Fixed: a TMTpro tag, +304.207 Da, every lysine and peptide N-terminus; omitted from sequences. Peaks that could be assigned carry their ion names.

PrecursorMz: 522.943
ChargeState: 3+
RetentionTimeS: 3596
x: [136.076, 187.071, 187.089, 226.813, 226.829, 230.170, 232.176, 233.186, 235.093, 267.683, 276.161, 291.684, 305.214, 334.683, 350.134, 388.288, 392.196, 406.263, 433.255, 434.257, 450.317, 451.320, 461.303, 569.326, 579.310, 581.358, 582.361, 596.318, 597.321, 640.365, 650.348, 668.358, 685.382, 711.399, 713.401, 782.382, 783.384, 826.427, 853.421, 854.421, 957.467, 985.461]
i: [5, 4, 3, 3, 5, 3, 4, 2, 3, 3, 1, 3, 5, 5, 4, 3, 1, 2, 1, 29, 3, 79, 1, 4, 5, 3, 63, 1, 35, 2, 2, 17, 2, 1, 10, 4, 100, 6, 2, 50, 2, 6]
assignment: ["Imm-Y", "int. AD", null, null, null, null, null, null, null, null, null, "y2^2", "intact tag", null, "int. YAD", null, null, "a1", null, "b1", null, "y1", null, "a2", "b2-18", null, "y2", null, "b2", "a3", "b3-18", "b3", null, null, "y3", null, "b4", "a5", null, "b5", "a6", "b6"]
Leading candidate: EYADAMMK
Assignment confidence: 99%
PTMs: only the fixed ones; Matched intensity: 89%; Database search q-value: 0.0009; Residues whose order the peaks leave open: none

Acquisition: Digestion enzyme: trypsin. Note that the instrument was Orbitrap Fusion Lumos.